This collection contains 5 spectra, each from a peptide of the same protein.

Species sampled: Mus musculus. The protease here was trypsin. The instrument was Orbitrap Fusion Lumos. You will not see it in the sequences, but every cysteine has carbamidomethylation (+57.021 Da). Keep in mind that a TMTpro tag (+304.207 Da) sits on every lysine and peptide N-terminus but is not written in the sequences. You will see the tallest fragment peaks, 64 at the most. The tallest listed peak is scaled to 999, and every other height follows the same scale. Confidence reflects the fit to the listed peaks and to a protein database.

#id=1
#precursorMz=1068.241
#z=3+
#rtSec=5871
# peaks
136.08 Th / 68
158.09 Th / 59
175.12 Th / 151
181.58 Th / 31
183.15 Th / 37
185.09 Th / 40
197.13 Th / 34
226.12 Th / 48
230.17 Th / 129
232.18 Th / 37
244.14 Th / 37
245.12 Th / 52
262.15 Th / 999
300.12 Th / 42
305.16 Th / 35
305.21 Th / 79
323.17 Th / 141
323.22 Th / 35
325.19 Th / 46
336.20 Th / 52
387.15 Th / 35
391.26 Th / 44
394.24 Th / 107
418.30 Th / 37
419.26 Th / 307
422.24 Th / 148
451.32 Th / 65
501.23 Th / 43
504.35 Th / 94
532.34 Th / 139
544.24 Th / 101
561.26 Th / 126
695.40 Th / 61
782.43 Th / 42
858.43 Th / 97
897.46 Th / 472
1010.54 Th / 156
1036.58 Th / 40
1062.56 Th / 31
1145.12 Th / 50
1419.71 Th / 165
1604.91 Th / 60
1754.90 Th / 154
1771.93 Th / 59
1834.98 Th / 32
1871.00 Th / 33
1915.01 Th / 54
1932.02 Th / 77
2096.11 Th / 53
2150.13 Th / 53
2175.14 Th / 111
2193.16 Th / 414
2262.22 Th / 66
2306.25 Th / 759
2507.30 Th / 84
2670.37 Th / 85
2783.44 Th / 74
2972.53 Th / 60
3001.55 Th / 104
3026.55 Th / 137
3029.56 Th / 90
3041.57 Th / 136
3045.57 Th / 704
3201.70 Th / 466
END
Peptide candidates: {"NIYSDIPPQVPVRPISYTPSIPSDSR": "firm, 99%"}
Fragment ions: Imm-Y at 136.08, y1-NH3 at 158.09, y1 at 175.12, internal PS at 185.09, internal VP at 197.13, internal PQ at 226.12, y2-H2O at 244.14, y2-NH3 at 245.12, y2 at 262.15, internal PSD at 300.12, whole tag at 305.21, internal PPQ at 323.17, internal PQV at 325.19, internal PSDS at 387.15, a1 at 391.26, b1 at 419.26, internal PPQV at 422.24, a2 at 504.35, b2 at 532.34, y5-NH3 at 544.24, y5 at 561.26, b3 at 695.40, b4 at 782.43, y8 at 858.43, b5 at 897.46, b6 at 1010.54, p-NH3+++ at 1062.56, y21-NH3++ at 1145.12, y13 at 1419.71, y16-NH3 at 1754.90, y16 at 1771.93, y17 at 1871.00, y19 at 2096.11, y20-H2O at 2175.14, y20 at 2193.16, y21 at 2306.25

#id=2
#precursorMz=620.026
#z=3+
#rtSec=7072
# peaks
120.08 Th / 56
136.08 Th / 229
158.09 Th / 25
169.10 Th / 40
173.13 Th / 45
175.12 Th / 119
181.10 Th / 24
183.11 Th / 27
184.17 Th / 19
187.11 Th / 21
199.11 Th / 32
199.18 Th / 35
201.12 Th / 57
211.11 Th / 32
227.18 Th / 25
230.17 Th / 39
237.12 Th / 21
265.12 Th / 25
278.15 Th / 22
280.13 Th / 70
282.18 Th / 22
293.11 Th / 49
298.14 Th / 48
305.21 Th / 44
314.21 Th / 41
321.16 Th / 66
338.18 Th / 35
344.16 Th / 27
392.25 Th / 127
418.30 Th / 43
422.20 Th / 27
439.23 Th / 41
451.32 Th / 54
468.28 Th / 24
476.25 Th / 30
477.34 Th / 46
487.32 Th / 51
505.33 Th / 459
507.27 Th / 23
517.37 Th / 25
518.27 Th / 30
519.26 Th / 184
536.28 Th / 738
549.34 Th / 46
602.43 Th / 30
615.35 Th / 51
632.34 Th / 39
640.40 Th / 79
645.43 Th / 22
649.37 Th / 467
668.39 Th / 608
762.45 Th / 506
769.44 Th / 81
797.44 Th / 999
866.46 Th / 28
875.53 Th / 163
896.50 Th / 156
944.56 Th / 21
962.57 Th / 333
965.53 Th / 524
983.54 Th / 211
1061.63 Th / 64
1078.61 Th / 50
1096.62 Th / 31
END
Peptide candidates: {"SLYEVSLLLPTYR": "firm, 99%"}
Fragment ions: Imm-Y at 136.08, y1-NH3 at 158.09, internal VS-H2O at 169.10, internal SL-CO at 173.13, y1 at 175.12, internal PT-H2O at 181.10, internal SL-H2O at 183.11, internal VS at 187.11, internal PT at 199.11, internal LL-CO at 199.18, internal SL at 201.12, internal LL at 227.18, internal TY-CO at 237.12, internal TY at 265.12, internal YE at 293.11, whole tag at 305.21, internal SLL at 314.21, y2-NH3 at 321.16, y2 at 338.18, b1 at 392.25, y3-NH3 at 422.20, y3 at 439.23, a2 at 477.34, b2-H2O at 487.32, b2 at 505.33, y4-H2O at 518.27, y4-NH3 at 519.26, y4 at 536.28, y5-NH3 at 632.34, a3 at 640.40, y5 at 649.37, b3 at 668.39, y6 at 762.45, a4 at 769.44, b4 at 797.44, y7 at 875.53, b5 at 896.50, y8-H2O at 944.56, y8 at 962.57, b6-H2O at 965.53, b6 at 983.54, y9 at 1061.63, b7-H2O at 1078.61, b7 at 1096.62

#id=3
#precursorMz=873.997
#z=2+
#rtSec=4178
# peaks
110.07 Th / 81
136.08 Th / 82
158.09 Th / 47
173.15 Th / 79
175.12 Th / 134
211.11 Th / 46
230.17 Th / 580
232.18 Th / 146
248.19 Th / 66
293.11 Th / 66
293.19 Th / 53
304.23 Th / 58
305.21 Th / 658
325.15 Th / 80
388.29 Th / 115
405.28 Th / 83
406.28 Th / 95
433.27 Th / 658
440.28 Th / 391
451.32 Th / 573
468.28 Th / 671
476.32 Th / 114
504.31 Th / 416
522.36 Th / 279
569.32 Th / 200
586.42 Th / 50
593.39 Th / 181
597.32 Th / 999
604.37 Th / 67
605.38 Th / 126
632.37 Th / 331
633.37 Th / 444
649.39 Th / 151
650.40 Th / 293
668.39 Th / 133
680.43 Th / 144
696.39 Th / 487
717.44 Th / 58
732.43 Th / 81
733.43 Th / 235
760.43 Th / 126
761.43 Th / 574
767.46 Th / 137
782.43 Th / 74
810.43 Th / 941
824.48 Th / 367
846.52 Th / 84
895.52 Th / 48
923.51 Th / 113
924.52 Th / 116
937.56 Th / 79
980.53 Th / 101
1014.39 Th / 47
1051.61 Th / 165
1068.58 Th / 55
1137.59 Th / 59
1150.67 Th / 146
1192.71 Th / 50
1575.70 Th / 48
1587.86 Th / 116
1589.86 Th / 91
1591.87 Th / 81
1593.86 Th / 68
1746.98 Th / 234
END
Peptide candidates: {"YEVNIGSSAAK": "firm, 99%"}
Fragment ions: Imm-Y at 136.08, whole tag at 305.21, a1 at 440.28, y1 at 451.32, b1 at 468.28, y2 at 522.36, a2 at 569.32, y3 at 593.39, b2 at 597.32, a3 at 668.39, y4 at 680.43, b3 at 696.39, y5 at 767.46, a4 at 782.43, b4 at 810.43, y6 at 824.48, a5 at 895.52, b5 at 923.51, b5 M+1 at 924.52, y7 at 937.56, b6 at 980.53, y8 at 1051.61, y9 at 1150.67, p at 1746.98

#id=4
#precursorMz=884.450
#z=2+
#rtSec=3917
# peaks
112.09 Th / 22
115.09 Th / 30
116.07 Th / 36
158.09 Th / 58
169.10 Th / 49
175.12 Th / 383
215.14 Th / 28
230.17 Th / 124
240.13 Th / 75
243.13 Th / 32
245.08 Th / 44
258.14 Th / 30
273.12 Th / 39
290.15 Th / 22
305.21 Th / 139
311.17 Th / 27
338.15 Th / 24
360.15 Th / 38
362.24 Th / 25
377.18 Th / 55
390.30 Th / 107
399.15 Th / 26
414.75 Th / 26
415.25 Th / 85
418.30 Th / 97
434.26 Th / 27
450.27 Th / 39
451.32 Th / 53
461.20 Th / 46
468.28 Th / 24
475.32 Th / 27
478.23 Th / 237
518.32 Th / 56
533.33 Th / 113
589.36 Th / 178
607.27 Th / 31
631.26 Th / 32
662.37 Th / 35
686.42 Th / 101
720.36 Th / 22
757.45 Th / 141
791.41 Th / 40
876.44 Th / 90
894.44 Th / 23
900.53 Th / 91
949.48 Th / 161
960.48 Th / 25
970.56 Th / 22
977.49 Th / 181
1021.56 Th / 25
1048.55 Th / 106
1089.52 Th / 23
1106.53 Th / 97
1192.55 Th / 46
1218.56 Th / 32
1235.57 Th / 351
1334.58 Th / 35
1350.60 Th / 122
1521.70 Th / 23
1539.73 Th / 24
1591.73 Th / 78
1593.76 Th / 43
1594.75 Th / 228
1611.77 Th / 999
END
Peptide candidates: {"IDEETGVIETSDR": "firm, 99%"}
Fragment ions: Imm-R-NH3 at 112.09, y1-NH3 at 158.09, y1 at 175.12, internal IE-CO at 215.14, internal TGV-H2O at 240.13, internal IE at 243.13, internal DE at 245.08, internal TGV at 258.14, y2-NH3 at 273.12, y2 at 290.15, whole tag at 305.21, y3-NH3 at 360.15, y3 at 377.18, a1 at 390.30, b1 at 418.30, y4-NH3 at 461.20, y4 at 478.23, b2 at 533.33, y5 at 607.27, b3 at 662.37, y6 at 720.36, b4 at 791.41, y8 at 876.44, b6 at 949.48, y9 at 977.49, b7 at 1048.55, y10 at 1106.53, y11 at 1235.57, y12 at 1350.60

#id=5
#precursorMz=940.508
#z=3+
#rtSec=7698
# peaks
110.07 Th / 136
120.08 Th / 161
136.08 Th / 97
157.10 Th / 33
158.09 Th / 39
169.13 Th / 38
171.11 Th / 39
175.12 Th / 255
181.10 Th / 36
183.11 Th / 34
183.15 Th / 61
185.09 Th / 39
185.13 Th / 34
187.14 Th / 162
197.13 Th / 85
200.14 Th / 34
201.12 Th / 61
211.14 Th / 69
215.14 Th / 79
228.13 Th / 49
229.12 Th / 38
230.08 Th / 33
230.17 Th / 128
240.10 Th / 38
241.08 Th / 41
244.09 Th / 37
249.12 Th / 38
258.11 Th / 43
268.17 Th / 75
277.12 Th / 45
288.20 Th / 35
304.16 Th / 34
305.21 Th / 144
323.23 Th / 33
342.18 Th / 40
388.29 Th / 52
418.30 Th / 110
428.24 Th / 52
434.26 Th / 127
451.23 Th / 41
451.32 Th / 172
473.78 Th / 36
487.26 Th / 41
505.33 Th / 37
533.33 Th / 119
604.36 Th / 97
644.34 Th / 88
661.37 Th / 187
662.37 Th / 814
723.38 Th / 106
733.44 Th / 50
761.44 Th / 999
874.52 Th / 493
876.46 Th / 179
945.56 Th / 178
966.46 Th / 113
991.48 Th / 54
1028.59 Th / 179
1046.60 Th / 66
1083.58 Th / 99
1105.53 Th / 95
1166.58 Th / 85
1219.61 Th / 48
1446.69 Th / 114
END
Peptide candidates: {"EVEVLATITLNNLNDNTPLFER": "firm, 99%"}
Fragment ions: Imm-F at 120.08, y1-NH3 at 158.09, y1 at 175.12, internal PL-CO at 183.15, internal LA at 185.13, internal TI-CO at 187.14, internal TI-H2O at 197.13, internal LN-CO at 200.14, internal VE-CO at 201.12, internal PL at 211.14, internal TI at 215.14, internal LN at 228.13, internal VE at 229.12, internal ND at 230.08, internal FE-CO at 249.12, internal FE at 277.12, y2 at 304.16, whole tag at 305.21, internal LNN at 342.18, b1 at 434.26, y3 at 451.23, internal PLFE at 487.26, a2 at 505.33, b2 at 533.33, y5-NH3 at 644.34, y5 at 661.37, b3 at 662.37, a4 at 733.44, b4 at 761.44, b5 at 874.52, y7 at 876.46, b6 at 945.56, y8 at 991.48, b7-H2O at 1028.59, b7 at 1046.60, y9 at 1105.53, y12 at 1446.69

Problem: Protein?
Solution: FAT atypical cadherin 1 (Fat1, A0A1L1SQU7).